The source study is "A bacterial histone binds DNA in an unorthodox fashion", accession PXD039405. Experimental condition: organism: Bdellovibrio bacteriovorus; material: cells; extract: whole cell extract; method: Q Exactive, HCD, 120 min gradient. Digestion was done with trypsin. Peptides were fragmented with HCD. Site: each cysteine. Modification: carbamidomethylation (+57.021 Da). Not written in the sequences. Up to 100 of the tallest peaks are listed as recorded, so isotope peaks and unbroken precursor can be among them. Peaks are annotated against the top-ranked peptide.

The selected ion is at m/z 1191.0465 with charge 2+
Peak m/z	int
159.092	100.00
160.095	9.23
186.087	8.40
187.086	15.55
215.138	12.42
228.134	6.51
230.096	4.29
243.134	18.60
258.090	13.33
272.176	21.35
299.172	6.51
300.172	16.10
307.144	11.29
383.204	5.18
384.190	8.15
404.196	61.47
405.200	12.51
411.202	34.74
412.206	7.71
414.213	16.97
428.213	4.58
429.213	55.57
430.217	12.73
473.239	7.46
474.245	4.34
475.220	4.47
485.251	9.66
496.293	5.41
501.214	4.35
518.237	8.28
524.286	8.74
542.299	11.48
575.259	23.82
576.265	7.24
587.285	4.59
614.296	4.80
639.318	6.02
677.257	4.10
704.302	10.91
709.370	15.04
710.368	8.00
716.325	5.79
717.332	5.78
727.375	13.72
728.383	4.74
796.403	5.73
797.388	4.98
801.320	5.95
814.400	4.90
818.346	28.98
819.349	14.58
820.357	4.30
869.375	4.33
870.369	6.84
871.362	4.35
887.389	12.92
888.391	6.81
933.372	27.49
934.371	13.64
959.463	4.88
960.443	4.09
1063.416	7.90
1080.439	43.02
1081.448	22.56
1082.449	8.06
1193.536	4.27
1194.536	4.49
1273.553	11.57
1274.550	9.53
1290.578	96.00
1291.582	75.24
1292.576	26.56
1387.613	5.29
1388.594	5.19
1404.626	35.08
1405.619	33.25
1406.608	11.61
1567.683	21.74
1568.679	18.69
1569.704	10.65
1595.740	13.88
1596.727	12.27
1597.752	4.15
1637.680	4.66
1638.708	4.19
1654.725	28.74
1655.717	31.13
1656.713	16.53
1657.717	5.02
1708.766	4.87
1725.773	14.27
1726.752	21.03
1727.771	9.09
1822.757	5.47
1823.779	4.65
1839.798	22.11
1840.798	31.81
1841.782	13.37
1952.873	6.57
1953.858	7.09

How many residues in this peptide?
Its length is 20 residues.

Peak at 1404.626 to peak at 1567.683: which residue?
Delta = 163.057; match: tyrosine (Y) (residue mass 163.063).

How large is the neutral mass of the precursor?
Applying (m/z − 1.00728) × 2 yields 2380.078 Da.

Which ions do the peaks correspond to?
159.09 -> imm. W, 160.10 -> imm. W M+1, 186.09 -> internal NA, 215.14 -> a2, 228.13 -> internal IN, 230.10 -> internal PC-CO, 243.13 -> b2, 258.09 -> internal PC, 272.18 -> internal IW-CO, 299.17 -> internal INA, 300.17 -> internal IW, 307.14 -> y2, 404.20 -> y3, 405.20 -> y3 M+1, 411.20 -> b3-H2O, 412.21 -> b3-H2O M+1, 414.21 -> internal WIN, 429.21 -> b3, 430.22 -> b3 M+1, 473.24 -> internal PIFD, 474.25 -> internal PIFD M+1, 485.25 -> internal WINA, 501.21 -> y4-NH3, 518.24 -> y4, 524.29 -> b4-H2O, 542.30 -> b4, 575.26 -> y5, 576.27 -> y5 M+1, 587.29 -> internal PIFDN, 639.32 -> b5-NH3, 704.30 -> y6, 709.37 -> b6-H2O, 710.37 -> b6-H2O M+1, 716.33 -> internal PIFDNE, 727.38 -> b6, 728.38 -> b6 M+1, 796.40 -> b7-H2O, 797.39 -> b7-NH3, 801.32 -> y7-NH3, 814.40 -> b7, 818.35 -> y7, 819.35 -> y7 M+1, 820.36 -> y7 M+2, 933.37 -> y8, 934.37 -> y8 M+1, 959.46 -> b8-H2O, 960.44 -> b8-NH3, 1063.42 -> y9-NH3, 1080.44 -> y9, 1081.45 -> y9 M+1, 1082.45 -> y9 M+2, 1193.54 -> y10, 1194.54 -> y10 M+1, 1273.55 -> y11-NH3, 1274.55 -> y11-NH3 M+1, 1290.58 -> y11, 1291.58 -> y11 M+1, 1292.58 -> y11 M+2, 1404.63 -> y12, 1405.62 -> y12 M+1, 1567.68 -> y13, 1568.68 -> y13 M+1, 1637.68 -> y14-NH3, 1654.73 -> y14, 1655.72 -> y14 M+1, 1656.71 -> y14 M+2, 1657.72 -> y14 M+3, 1725.77 -> y15, 1822.76 -> y16-NH3, 1839.80 -> y16, 1840.80 -> y16 M+1, 1952.87 -> y17

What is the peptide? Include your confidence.
EIWINASYNPIFDNEGNPCK, 0.99

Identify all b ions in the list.
b2, b3, b4, b6 and b7.